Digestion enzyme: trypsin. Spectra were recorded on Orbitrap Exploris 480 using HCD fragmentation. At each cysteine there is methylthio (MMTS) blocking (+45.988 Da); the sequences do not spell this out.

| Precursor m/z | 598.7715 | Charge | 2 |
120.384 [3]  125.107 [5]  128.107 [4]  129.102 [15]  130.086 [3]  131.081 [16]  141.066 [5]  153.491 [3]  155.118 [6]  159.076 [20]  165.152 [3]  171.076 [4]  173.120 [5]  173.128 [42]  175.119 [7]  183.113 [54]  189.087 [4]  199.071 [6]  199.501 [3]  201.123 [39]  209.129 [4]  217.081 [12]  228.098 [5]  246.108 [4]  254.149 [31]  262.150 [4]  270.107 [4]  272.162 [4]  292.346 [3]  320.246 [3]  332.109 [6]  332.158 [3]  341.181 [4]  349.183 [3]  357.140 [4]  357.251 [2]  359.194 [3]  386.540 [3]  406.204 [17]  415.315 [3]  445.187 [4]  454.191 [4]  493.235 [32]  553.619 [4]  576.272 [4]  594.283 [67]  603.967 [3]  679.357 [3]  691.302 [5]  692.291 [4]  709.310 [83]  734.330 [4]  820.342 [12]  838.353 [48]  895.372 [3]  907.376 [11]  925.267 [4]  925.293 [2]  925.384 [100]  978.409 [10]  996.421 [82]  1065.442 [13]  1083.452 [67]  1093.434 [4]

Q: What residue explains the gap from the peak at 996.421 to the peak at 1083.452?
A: The spacing comes out at 87.031. That corresponds to serine (S), residue mass 87.032.

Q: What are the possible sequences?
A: LSASEDTSGSSR
Conf.: almost certain
Not ruled out: none

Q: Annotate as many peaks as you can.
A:
y1 175.119
y2 262.150
y3 349.183
y4 406.204
y5 493.235
y6 594.283
y7 709.310
y8 838.353
y9 925.384
y10 996.421
y11 1083.452
b2 201.123
b3 272.162
b4 359.194
y3-NH3 332.158
y6-H2O 576.272
y7-H2O 691.302
y8-H2O 820.342
y9-H2O 907.376
y9-H2O++ 454.191
y10-H2O 978.409
y11-H2O 1065.442
b2-H2O 183.113
b3-H2O 254.149
b4-H2O 341.181
a2 173.128
internal SA-CO 131.081
internal SA-H2O 141.066
internal SA 159.076
internal TS-H2O 171.076
internal TS 189.087
internal SE-H2O 199.071
internal SE 217.081
internal SAS-H2O 228.098
internal SAS 246.108
internal SED 332.109

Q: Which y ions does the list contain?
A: y1, y2, y3, y4, y5, y6, y7, y8, y9, y10 and y11.

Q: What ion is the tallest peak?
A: The signal at m/z 925.384 is annotated y9: the last 9 residues (SEDTSGSSR), charge 1+.

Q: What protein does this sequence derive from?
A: START domain-containing protein (AXG93_1154s1830, A0A176WRH8), residues 88 to 99.

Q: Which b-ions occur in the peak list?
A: b2, b3 and b4.